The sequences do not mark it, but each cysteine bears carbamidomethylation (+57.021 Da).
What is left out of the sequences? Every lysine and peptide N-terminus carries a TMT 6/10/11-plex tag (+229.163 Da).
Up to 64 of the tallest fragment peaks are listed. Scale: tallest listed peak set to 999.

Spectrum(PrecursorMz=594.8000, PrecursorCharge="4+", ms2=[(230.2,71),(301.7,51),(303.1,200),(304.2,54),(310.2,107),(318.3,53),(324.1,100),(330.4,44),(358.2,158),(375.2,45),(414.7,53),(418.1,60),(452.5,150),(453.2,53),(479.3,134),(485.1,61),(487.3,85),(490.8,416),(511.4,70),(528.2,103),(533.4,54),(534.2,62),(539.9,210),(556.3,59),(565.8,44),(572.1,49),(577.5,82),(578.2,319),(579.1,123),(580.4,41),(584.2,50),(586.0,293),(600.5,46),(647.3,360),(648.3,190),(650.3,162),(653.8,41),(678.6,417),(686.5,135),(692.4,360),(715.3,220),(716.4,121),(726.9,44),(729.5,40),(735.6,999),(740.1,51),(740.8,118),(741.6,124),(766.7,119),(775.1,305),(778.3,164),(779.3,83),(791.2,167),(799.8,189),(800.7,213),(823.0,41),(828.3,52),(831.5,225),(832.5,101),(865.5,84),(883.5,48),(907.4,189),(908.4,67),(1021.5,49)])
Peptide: AWCMENGLKLHCDGAR
Est. probability: 99%
Other candidates: nothing close
Elemental formula: C95[13C]8H164N28[15N]2O28S3
Explained intensity: 62%
Protein: Low specificity L-threonine aldolase (GLY1, P37303)
Taxon: Saccharomyces cerevisiae
Order not shown by the fragments: A1-W2, L8-K9, G14-R16
Explained peaks: y3 +GAR (303.1), y4 +D (418.1), y5 +C (578.2), y6 +H (715.3), y6^2 (358.2), y7 +L (828.3), y7^2 (414.7), y9^2 +LK (650.3), y10^2 +G (678.6), y11^2 +N (735.6), y11^3 (490.8), y12^2 +E (799.8), y13^2 +M (865.5), y13^3 (577.5), b2 +AW (487.3), b3 +C (647.3), b4 +M (778.3), b5 +E (907.4), b6 +N (1021.5), b7^2 +G (539.9), b9^2 +LK (775.1), b10^2 +L (831.5), y5 isotope (579.1), b3 isotope (648.3), y6 isotope (716.4), b4 isotope (779.3), b5 isotope (908.4)

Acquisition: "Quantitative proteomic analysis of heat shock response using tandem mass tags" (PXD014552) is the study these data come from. The sample is from Saccharomyces cerevisiae. Sample conditions: run type: fraction series; method: TMT 2-plex, multinotch SPS-MS3, Orbitrap Fusion; fraction: super-fraction 10. MS2 resolution: low (0.5 m/z tolerance).